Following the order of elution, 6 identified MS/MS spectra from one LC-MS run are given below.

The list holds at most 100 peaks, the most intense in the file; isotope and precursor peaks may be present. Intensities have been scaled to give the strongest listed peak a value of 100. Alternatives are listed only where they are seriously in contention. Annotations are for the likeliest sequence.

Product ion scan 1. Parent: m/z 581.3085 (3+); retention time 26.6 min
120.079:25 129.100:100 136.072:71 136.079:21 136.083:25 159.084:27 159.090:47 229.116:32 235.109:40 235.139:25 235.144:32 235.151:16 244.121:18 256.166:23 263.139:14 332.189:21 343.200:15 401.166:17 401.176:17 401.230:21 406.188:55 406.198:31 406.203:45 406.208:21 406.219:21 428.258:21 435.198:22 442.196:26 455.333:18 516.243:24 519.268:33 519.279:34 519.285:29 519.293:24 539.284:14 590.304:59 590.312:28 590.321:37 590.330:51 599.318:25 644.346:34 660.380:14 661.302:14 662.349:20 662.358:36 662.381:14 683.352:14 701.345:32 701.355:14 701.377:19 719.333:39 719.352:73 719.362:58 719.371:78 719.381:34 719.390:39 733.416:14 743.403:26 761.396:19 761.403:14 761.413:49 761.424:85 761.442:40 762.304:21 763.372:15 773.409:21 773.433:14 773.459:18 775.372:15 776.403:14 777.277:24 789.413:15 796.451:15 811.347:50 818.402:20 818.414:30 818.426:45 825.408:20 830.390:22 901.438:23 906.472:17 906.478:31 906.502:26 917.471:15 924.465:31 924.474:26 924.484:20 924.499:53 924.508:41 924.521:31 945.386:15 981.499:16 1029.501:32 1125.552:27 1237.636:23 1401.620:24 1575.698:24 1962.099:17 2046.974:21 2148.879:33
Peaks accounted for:
406.198  y4
519.279  y5 +I
590.312  y6 +A
719.362  y7 +E
818.426  y8 +V
981.499  y9 +Y
343.200  b3 +VKD
662.349  b6 +FAT
761.424  b7 +V
924.484  b8 +Y
701.345  y7-H2O
644.346  b6-H2O
743.403  b7-H2O
906.472  b8-H2O
120.079  immonium F
136.079  immonium Y
Suggested sequence: VKDFATVYVEAIKDSG (prob. 99%)
Modified residues: none
Molecular formula: C79H124N18O26
Monoisotopic mass: 1740.8934 Da
Precursor error: +5.9 ppm

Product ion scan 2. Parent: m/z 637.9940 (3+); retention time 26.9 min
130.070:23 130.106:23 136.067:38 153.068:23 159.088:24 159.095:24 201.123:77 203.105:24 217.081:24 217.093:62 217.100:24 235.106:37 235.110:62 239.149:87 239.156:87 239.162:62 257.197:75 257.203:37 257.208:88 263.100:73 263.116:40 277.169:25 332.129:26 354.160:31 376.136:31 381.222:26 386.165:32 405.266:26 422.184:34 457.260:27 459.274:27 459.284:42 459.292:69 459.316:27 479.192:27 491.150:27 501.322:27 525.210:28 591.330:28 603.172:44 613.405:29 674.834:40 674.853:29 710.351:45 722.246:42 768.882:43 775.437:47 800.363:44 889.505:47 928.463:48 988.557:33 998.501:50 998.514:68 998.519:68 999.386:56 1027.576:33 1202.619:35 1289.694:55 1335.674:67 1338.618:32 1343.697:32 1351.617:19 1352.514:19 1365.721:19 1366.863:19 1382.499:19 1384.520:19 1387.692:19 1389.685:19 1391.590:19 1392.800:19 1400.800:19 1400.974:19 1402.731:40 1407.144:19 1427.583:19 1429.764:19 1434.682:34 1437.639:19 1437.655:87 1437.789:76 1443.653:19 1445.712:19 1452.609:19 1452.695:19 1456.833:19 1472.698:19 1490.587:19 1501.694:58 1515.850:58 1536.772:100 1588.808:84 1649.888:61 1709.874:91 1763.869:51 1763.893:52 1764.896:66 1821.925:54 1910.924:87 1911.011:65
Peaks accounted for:
1437.655  y13
1536.772  y14 +V
768.882  y14++
1649.888  y15 +I
1764.896  y16 +D
263.100  b2 +FD
381.222  b7++
889.505  b8 +Q
988.557  b9 +V
1351.617  b12 +CEM
1452.695  b13 +T
1709.874  b15 +KE
710.351  y13-H2O++
457.260  b4-H2O
1202.619  b11-H2O
1434.682  b13-H2O
235.106  a2
332.129  internal VCE
Suggested sequence: FDIVTKGQVCEMTKEIA (prob. 99%)
Modified residues: none
Molecular formula: C83H138N20O27S2
Monoisotopic mass: 1910.9482 Da
Precursor error: +6.3 ppm

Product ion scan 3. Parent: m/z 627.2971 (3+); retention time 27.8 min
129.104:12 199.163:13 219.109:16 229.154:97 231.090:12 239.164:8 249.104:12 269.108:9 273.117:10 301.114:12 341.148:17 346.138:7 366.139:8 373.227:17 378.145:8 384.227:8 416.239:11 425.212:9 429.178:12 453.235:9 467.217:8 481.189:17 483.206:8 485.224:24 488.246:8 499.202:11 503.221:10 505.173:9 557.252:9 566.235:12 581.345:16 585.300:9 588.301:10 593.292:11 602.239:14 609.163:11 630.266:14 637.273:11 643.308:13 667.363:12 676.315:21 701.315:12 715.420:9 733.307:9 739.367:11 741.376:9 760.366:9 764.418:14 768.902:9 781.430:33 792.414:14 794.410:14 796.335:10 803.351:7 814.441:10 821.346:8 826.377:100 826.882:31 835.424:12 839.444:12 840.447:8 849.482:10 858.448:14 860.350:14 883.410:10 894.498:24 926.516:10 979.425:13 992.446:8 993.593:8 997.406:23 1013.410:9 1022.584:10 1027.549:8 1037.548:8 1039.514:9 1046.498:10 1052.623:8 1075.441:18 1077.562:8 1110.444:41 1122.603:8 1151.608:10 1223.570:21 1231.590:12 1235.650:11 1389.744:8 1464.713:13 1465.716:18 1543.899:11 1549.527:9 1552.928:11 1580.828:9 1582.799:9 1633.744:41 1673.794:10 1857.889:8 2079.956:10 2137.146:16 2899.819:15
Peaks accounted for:
229.154  y2 +PL
1151.608  y10
378.145  b3 +M(+15.99)TE
860.350  b7
997.406  b8 +H
499.202  b8++
1110.444  b9 +L
1223.570  b10 +L
676.315  b11++ +Q
1465.716  b12 +N
826.377  b14++ +AD
858.448  y15-NH3++
231.090  b2-H2O
566.235  b5-CH4SO
796.335  b7-CH4SO
979.425  b8-H2O
1046.498  b9-CH4SO
760.366  b13-NH3++
1633.744  b14-H2O
301.114  internal NAD
429.178  internal QNAD
483.206  internal DHVM
826.882  b14++ isotope
Suggested sequence: M(+15.99)TEDHVMHLLQNADPL (prob. 98%)
Modified residues: oxidation on M1
Molecular formula: C79H126N22O27S2
Monoisotopic mass: 1878.8604 Da
Precursor error: +4.8 ppm

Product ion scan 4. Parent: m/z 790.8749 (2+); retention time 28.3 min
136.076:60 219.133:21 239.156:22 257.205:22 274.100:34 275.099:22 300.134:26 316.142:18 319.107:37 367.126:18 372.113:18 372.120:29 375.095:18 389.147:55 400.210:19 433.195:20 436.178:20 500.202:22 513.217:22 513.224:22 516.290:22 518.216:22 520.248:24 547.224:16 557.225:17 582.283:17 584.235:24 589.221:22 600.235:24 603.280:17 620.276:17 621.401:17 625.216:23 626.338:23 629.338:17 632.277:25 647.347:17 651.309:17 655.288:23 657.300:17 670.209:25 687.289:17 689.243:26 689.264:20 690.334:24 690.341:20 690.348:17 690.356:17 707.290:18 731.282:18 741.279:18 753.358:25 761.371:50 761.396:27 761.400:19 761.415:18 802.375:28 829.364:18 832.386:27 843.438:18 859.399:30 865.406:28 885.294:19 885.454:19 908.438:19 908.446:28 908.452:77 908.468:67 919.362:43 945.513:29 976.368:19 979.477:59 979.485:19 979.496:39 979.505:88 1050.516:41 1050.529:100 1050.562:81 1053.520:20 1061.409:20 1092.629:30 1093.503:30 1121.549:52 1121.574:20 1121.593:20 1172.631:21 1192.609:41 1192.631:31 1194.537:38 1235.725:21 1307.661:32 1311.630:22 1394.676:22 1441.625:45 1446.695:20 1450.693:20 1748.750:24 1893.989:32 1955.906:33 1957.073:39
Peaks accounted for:
433.195  y3 +REE
520.248  y4 +S
690.341  y6 +GL
761.371  y7 +A
908.446  y8 +F
979.485  y9 +A
1050.516  y10 +A
1121.549  y11 +A
1192.609  y12 +A
1307.661  y13 +D
1394.676  y14 +S
389.147  b3 +WSD
513.217  b5-H2O
584.235  b6-H2O
655.288  b7-H2O
802.375  b8-H2O
Suggested sequence: WSDAAAAFAGLSREE (prob. 99%)
Modified residues: none
Molecular formula: C69H101N19O24
Monoisotopic mass: 1579.7267 Da
Precursor error: +5.4 ppm

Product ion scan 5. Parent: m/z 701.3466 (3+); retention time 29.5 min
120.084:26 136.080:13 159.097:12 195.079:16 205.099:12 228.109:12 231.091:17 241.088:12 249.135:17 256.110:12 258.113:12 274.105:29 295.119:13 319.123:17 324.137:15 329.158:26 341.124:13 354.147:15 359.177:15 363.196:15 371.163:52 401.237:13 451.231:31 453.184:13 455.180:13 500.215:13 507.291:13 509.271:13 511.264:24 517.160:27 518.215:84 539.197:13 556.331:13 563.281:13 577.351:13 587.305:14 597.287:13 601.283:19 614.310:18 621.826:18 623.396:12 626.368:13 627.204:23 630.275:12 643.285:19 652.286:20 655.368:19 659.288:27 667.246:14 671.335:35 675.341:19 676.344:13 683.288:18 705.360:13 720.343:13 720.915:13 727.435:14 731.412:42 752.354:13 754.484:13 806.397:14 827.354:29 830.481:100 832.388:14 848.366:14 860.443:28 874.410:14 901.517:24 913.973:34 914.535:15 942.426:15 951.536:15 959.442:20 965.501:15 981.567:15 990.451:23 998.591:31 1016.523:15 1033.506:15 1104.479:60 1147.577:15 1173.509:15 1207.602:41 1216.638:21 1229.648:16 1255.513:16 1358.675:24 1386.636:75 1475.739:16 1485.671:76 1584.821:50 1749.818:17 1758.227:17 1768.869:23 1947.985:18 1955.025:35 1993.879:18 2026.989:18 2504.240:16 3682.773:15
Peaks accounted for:
731.412  y7
830.481  y8 +V
901.517  y9 +A
998.591  y10 +P
965.501  y18++
827.354  b8
990.451  b9 +Y
1104.479  b10 +N
601.283  b11++ +P
913.973  b17++
2026.989  b19 +EA
258.113  y3-H2O
626.368  y6-H2O
981.567  y10-NH3
1255.513  b12-NH3
451.231  internal DVVH
120.084  immonium F
136.080  immonium Y
Suggested sequence: DGDVVHGFYNPAVSRIVEAG (prob. 90%)
Modified residues: none
Molecular formula: C93H140N26O30
Monoisotopic mass: 2101.0229 Da
Precursor error: -2.3 ppm

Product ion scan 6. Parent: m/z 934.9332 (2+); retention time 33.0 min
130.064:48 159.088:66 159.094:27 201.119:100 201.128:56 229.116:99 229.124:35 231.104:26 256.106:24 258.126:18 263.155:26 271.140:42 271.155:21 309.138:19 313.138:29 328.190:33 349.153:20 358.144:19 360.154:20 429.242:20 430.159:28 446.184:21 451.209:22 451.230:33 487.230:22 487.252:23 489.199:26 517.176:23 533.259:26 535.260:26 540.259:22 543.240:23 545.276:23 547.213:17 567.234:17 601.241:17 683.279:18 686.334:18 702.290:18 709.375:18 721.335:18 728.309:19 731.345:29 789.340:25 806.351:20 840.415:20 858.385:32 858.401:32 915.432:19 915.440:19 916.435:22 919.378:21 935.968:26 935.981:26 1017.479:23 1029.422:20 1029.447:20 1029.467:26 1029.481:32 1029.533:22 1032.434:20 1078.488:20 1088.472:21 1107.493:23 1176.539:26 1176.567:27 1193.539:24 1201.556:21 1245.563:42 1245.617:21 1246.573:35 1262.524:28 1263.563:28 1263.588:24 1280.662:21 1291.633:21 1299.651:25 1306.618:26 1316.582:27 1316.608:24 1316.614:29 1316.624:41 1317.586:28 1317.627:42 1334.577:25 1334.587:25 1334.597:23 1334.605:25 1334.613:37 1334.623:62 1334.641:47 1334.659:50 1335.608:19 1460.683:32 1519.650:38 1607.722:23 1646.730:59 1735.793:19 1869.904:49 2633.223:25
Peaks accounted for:
535.260  y5
840.415  y8 +FSA
229.116  b2 +DL
328.190  b3 +V
429.242  b4 +T
721.335  b6 +EY
858.401  b7 +H
915.432  b8 +G
1029.467  b9 +N
1176.539  b10 +F
1263.563  b11 +S
1334.605  b12 +A
1607.722  b14 +WS
1735.793  y16-H2O
540.259  b5-H2O
1245.563  b11-H2O
1316.582  b12-H2O
1317.586  b12-NH3
1646.730  b15-H2O
201.119  a2
1306.618  a12
309.138  internal HGN
349.153  internal NFS
159.094  immonium W
916.435  b8 isotope
1246.573  b11-H2O isotope
Suggested sequence: DLVTEYHGNFSAWSGVS (prob. 99%)
Modified residues: none
Molecular formula: C84H117N21O28
Monoisotopic mass: 1867.8377 Da
Precursor error: +7.6 ppm

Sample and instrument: The material is from Homo sapiens. HLA-DQ-bound peptides were purified with an HLA-DQ-specific antibody from 16 HLA-homozygous B lymphoblastoid cell lines covering 14 frequent HLA-DQ molecules. The data were used to train and evaluate a peptide presentation predictor and to test whether trans-only HLA-DQ alpha/beta variants contribute to the HLA-DQ immunopeptidome. Each cell line's eluate was fractionated by reversed-phase HPLC, and each fraction was run separately. Protease digestion: not performed. MS instrument: TripleTOF 5600.